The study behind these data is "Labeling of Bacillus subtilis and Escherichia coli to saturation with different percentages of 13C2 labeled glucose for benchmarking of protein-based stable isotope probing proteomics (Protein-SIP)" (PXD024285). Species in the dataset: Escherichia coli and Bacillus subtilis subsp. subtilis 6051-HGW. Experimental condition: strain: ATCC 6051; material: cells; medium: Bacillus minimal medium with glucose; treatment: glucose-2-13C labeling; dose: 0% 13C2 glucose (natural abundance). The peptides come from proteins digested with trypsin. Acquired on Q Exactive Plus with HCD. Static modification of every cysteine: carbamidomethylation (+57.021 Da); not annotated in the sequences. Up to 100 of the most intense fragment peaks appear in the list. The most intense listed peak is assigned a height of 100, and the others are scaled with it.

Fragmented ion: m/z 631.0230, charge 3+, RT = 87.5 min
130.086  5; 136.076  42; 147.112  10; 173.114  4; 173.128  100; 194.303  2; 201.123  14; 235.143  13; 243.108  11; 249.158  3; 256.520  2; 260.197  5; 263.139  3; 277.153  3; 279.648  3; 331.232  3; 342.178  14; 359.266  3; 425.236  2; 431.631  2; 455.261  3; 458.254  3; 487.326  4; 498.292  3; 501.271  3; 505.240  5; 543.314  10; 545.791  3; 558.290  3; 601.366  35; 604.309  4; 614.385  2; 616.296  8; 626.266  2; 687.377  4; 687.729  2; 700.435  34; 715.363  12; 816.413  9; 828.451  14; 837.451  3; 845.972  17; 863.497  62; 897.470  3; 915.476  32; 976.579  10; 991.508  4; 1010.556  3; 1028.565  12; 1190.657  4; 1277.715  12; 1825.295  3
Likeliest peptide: SLN(deam)GLKSDVIYVNQVLK
Posterior probability: 95%
PTMs: deamidation on N3
Elemental formula: C85H143N21O27
Calculated monoisotopic mass: 1890.0462 Da
Precursor error: +0.5 ppm
Bond coverage: 11 of 16
Protein: Probable peptidoglycan endopeptidase LytE (lytE, P54421)
Protein positions: 175-191
Order not fixed by the main ion series: S1-L2, N3-K6, S7-D8
Fragment annotation:
147.112 → y1
260.197 → y2
359.266 → y3
487.326 → y4
601.366 → y5
700.435 → y6
863.497 → y7
976.579 → y8
1277.715 → y11
845.972 → y15++
201.123 → b2
816.413 → b8
915.476 → b9
1028.565 → b10
130.086 → y1-NH3
837.451 → y15-NH3++
897.470 → b9-H2O
1010.556 → b10-H2O
173.128 → a2
235.143 → internal YV-CO
243.108 → internal NQ
249.158 → internal IY-CO
263.139 → internal YV
277.153 → internal IY
342.178 → internal VNQ
455.261 → internal NQVL
505.240 → internal YVNQ
136.076 → immonium Y